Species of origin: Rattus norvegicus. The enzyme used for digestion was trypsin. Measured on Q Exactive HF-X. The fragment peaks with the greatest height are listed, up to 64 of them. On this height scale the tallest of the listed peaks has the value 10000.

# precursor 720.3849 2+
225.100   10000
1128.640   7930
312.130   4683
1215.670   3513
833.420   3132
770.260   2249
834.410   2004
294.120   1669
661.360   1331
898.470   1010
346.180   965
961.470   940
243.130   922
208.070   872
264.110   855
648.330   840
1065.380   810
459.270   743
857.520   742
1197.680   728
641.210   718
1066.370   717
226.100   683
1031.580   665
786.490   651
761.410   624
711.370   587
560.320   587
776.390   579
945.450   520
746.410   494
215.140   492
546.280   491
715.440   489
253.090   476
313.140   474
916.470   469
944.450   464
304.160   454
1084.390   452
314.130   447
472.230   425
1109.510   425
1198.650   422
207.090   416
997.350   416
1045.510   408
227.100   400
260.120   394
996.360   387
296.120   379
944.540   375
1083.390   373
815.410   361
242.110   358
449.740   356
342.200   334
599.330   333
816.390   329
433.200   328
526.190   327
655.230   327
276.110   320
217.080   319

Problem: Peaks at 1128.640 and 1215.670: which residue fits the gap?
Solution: The gap comes to 87.030. The residue that fits is serine (S), residue mass 87.032.

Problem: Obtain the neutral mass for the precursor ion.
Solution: 1438.755 Da, i.e. (m/z − 1.00728) × 2.

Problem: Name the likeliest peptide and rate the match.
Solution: SHSPSSAASVVAIAR
Posterior probability: 99%
Runners-up: none found

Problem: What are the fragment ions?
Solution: {"y7": 715.44, "y8": 786.49, "y9": 857.52, "y10": 944.54, "y11": 1031.58, "y12": 1128.64, "y13": 1215.67, "b2": 225.10, "b3": 312.13, "y13-H2O": 1197.68, "y13-NH3": 1198.65, "y13-H2O 2+": 599.33, "b2-H2O": 207.09, "b3-H2O": 294.12, "prec-H2O 2+": 711.37}

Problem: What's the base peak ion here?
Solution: The identity of the m/z 225.100 peak is b2: the first 2 residues (SH), charge 1+.

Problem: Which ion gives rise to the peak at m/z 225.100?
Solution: Identity of m/z 225.100: b2 - the first 2 residues (SH), charge 1+.

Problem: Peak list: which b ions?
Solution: b2 and b3.